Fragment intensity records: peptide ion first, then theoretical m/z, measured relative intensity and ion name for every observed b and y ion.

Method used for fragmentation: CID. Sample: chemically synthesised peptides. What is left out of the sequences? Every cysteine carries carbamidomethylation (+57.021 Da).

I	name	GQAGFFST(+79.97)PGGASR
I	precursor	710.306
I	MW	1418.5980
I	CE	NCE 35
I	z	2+
257.124; 50 = b3
262.151; 80 = y2
314.146; 40 = b4
333.188; 40 = y3
390.210; 70 = y4
447.231; 40 = y5
461.214; 170 = b5
480.203; 60 = y9^2+
544.284; 999 = y6
553.737; 40 = y10^2+
582.248; 70 = y11^2+
608.283; 210 = b6
617.766; 490 = y12^2+
681.796; 480 = y13^2+
695.315; 110 = b7
725.298; 80 = y7
812.330; 539 = y8
876.329; 150 = b8
959.398; 589 = y9
973.382; 20 = b9
1030.403; 20 = b10
1087.424; 30 = b11
1106.467; 110 = y10
1158.462; 30 = b12
1163.488; 160 = y11
1234.525; 130 = y12
1245.494; 30 = b13

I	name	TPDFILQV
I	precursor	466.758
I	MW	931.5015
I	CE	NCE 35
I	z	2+
199.108; 330 = b2
246.145; 20 = y2
461.203; 20 = b4
472.313; 60 = y4
687.371; 50 = b6
734.408; 999 = y6
815.430; 100 = b7

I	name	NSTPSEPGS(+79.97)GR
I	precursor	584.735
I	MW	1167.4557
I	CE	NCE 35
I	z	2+
175.119; 30 = y1
202.082; 260 = b2
232.140; 30 = y2
277.110; 10 = y5^2+
303.130; 140 = b3
385.147; 50 = y7^2+
399.139; 20 = y3
400.183; 10 = b4
433.674; 210 = y8^2+
456.160; 50 = y4
484.198; 330 = y9^2+
487.215; 150 = b5
527.714; 559 = y10^2+
553.213; 979 = y5
616.257; 250 = b6
682.256; 30 = y6
713.310; 20 = b7
769.288; 80 = y7
770.332; 20 = b8
866.340; 999 = y8
967.388; 70 = y9
994.351; 20 = b10